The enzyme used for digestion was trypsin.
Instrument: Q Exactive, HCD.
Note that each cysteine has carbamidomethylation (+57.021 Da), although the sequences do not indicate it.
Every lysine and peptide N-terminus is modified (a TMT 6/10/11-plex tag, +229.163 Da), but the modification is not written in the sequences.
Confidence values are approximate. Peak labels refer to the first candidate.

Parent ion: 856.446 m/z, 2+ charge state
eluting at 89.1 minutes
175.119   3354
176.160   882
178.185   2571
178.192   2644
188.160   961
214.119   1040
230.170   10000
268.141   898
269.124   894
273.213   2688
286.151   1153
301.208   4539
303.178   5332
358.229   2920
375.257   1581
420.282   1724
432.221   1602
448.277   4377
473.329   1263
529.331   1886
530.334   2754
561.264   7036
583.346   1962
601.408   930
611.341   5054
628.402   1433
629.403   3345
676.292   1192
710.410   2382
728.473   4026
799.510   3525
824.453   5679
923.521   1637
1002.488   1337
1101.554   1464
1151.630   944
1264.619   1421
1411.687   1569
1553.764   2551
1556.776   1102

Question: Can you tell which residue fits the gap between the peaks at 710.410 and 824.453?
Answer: It works out to 114.043, which fits asparagine (N) (residue mass 114.043).

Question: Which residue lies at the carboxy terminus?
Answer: R = arginine.

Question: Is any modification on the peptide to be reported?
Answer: Yes, list deamidation on N8.

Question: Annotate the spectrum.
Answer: 175.119 y(1) +R | 303.178 y(2) +Q | 432.221 y(3) +E | 561.264 y(4) +E | 676.292 y(5) +N[+0.9840] | 1002.488 y(8) +NVL | 1101.554 y(9) +V | 1264.619 y(10) +Y | 1411.687 y(11) +F | 301.208 b(1) +A | 448.277 b(2) +F | 611.341 b(3) +Y | 710.410 b(4) +V | 824.453 b(5) +N | 923.521 b(6) +V | 1151.630 b(8) +LN[+0.9840] | 286.151 y(2)-17 | 273.213 a(1) | 420.282 a(2) | 583.346 a(3) | 214.119 internal-VN | 230.170 whole tag

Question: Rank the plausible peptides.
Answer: AFYVNVLN[+0.9840]EEQR
Confidence: confident, 99%

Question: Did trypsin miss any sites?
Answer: Zero missed sites.

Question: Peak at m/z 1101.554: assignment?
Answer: The peak at m/z 1101.554 is assigned to y(9), which represents the last 9 residues (VNVLNEEQR), charge 1+.